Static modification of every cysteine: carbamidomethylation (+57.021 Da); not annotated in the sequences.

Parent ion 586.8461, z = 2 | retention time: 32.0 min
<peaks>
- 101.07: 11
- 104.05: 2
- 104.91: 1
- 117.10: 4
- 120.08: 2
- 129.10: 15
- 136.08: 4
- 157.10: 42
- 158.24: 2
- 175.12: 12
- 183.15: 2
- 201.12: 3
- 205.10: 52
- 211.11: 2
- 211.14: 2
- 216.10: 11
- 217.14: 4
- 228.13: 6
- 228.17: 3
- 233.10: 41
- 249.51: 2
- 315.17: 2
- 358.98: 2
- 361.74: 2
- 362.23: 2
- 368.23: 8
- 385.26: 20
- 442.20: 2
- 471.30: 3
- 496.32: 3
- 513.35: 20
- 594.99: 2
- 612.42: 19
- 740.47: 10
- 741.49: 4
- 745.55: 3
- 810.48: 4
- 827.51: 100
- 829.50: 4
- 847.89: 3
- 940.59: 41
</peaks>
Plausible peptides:
* TMISQVKPIR | 99%
Molecular formula: C51H93N15O14S
Error: +2.5 ppm
Matched intensity: 78%
Precursor neutral mass: 1171.678 Da
Residues whose order the peaks leave open: T1-M2, P8-I9
Labelled peaks:
m/z 175.12: y1
m/z 385.26: y3
m/z 513.35: y4
m/z 612.42: y5
m/z 740.47: y6
m/z 827.51: y7
m/z 940.59: y8
m/z 233.10: b2
m/z 368.23: y3-17
m/z 496.32: y4-17
m/z 362.23: y6-17^2
m/z 810.48: y7-17
m/z 205.10: a2
m/z 183.15: PI-28 internal
m/z 201.12: IS internal
m/z 211.14: PI internal
m/z 216.10: SQ internal
m/z 228.13: QV internal
m/z 228.17: VK internal
m/z 101.07: Imm-Q
m/z 104.05: Imm-M

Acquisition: enzyme=trypsin. These spectra were measured on Q Exactive.